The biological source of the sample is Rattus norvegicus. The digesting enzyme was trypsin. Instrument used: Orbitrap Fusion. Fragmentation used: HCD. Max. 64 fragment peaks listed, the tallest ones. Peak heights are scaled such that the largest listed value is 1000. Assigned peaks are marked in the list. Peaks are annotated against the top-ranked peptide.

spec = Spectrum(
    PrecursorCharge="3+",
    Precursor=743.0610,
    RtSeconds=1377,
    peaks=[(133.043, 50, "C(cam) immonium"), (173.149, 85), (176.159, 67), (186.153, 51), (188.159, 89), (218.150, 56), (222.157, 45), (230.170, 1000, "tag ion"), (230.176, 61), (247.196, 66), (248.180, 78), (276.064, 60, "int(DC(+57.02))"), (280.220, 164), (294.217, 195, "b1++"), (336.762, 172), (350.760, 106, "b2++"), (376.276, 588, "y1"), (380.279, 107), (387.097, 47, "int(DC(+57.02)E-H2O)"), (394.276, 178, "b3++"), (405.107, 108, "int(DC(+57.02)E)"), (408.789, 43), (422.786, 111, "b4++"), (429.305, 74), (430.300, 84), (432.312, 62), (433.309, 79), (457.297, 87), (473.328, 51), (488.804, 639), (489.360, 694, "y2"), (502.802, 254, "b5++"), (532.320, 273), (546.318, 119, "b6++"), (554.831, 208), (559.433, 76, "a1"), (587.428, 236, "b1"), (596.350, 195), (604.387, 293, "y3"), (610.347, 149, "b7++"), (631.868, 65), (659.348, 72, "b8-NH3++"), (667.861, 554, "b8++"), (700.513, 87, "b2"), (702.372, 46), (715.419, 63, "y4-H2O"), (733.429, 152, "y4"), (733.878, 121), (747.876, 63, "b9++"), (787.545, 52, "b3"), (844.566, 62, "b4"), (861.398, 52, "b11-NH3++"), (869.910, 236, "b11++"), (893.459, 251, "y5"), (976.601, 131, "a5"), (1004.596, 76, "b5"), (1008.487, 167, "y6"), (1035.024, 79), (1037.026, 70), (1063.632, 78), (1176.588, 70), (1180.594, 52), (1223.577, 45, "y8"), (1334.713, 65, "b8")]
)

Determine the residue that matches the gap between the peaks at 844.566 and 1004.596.
The spacing of 160.030 matches cysteine (C) with carbamidomethylation, whose residue mass is 160.031.

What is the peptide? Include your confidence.
1) (+229.16)-K(+229.16)LSGC(+57.02)SQDC(+57.02)EDLK(+229.16)	99%